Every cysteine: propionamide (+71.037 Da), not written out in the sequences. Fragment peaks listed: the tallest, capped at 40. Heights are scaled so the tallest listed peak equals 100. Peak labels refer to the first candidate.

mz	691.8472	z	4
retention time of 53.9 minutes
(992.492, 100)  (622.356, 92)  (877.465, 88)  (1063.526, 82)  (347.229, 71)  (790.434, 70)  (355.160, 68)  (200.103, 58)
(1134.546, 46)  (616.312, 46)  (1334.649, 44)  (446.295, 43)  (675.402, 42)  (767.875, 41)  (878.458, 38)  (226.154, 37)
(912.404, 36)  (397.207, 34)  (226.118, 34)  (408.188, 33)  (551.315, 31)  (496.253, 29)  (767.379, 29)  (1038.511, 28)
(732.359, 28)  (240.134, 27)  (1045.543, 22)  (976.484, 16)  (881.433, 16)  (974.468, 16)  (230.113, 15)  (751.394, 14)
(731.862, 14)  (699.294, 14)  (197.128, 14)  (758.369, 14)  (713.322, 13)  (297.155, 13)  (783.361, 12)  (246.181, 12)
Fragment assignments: 246.181 -> y2; 347.229 -> y3; 446.295 -> y4; 675.402 -> y6; 790.434 -> y7; 877.465 -> y8; 992.492 -> y9; 1063.526 -> y10; 616.312 -> y12²⁺; 878.458 -> y17²⁺; 200.103 -> b2; 496.253 -> b6; 783.361 -> b9; 912.404 -> b10; 731.862 -> b15²⁺; 767.379 -> b16²⁺; 974.468 -> y9-H2O; 408.188 -> b5-NH3; 758.369 -> b16-H2O²⁺; 197.128 -> internal PV; 226.118 -> internal GPA; 226.154 -> internal PK; 230.113 -> internal QT; 240.134 -> internal PAA; 297.155 -> internal GPAA; 355.160 -> internal PAAN(+0.98); 397.207 -> internal PVEA; 551.315 -> internal PKPVE; 622.356 -> internal PKPVEA; 767.875 -> b16²⁺ iso1
Candidate: AQGPAASAEEPKPVEAPAAN(+0.98)SDQTVTVK
Match confidence: 98%
PTMs: deamidation on N20
Formula: C117H190N32O45
Error: +1.2 ppm
Intensity explained: 84%
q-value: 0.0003
Protein: Brain acid soluble protein 1 (BASP1, P80723)
Organism: Homo sapiens
Neutral mass: 2763.360 Da
Order not fixed by the main ion series: A1-Q2, G3-A6, S7-E9, K12-E15, P17-A18, Q23-T24, V27-K28

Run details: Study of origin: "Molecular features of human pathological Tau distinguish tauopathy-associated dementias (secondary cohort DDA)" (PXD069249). The material is from Homo sapiens. Brain homogenised, sarkosyl-insoluble fraction isolated, FASP digestion with trypsin, C18 desalting; nanoLC (120 min gradient, C18) on Q Exactive, label-free DDA with HCD. Sample conditions: material: brain tissue, Brodmann area 39; extract: sarkosyl-insoluble fraction; clinical group: corticobasal degeneration. The digesting enzyme was trypsin. Acquired on Q Exactive HF with HCD.